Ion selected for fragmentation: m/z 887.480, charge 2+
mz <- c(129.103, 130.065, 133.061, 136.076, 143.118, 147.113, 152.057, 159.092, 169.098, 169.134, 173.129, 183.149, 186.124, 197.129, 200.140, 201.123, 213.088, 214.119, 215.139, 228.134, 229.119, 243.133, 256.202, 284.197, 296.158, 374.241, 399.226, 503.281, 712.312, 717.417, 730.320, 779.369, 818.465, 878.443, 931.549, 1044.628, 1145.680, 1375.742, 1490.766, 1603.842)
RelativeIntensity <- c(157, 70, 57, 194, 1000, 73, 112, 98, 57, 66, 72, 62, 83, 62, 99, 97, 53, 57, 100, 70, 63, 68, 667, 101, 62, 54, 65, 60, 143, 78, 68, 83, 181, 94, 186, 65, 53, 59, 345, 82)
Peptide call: [Carbamidomethyl]-ILDDDTIITTLENLK, highly likely, 85%; or anything else, less likely, 15%
Calculated mass: 1772.9408 Da | Share of listed intensity explained: 77% | Bond coverage: 11 of 14 | Protein: Cytoplasmic dynein 1 heavy chain 1 (Dync1h1, Q9JHU4) | Protein positions: 3758-3772 | Observed mass: 1772.945 Da | Order taken from the database: T10-L11, N13-L14
Assigned peaks: 143.12 (a1), 256.20 (a2), 1490.77 (y13), 931.55 (y8), 818.47 (y7), 129.10 (y1-H2O), 712.31 (b6-H2O), 284.20 (b2), 215.14 (int. TI), 200.14 (int. NL-CO), 201.12 (int. LD-CO), 1603.84 (y14), 717.42 (y6), 147.11 (y1), 228.13 (int. NL), 730.32 (b6), 243.13 (int. LE), 399.23 (b3), 1044.63 (y9), 229.12 (int. LD), 197.13 (int. TI-H2O), 503.28 (y4), 1375.74 (y12), 374.24 (y3), 1145.68 (y10)

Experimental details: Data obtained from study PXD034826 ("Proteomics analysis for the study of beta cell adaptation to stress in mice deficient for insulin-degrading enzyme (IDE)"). Organism of origin: Mus musculus. Conditions of this sample: strain: NOD; material: pancreatic islets. Digested with trypsin. Acquisition instrument: timsTOF. Peaks come from MaxQuant's processed lists, in which most multiply charged fragments are given as 1+.